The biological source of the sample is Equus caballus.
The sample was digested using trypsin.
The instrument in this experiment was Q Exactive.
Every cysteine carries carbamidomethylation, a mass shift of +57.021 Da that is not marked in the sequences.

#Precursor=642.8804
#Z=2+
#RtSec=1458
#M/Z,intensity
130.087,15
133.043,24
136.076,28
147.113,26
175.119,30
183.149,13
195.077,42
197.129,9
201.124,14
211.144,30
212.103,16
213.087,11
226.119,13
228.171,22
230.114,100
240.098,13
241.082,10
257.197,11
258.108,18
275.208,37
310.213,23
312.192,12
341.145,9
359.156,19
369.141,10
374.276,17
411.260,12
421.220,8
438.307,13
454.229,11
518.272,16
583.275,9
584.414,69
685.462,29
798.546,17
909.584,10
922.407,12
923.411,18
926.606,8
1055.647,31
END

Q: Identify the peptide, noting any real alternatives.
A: TQEQLTPLVKK (99%)

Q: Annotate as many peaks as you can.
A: b2+ 230.114; y5+ 584.414; y2+ 275.208; y9+ 1055.647; int PL 211.144; y6+ 685.462; y1+ 147.113; int PLV 310.213; int VK 228.171; b3+ 359.156; int QE 258.108; y3+ 374.276; y7+ 798.546; b2-H2O+ 212.103; y1-NH3+ 130.087; int PL-CO 183.149; int QE-H2O 240.098; int PLVK 438.307; int TPLV 411.260; int LTP 312.192; y2-H2O+ 257.197; b2-NH3+ 213.087; y8-NH3+ 909.584; b3-H2O+ 341.145; b5-NH3+ 583.275; y8+ 926.606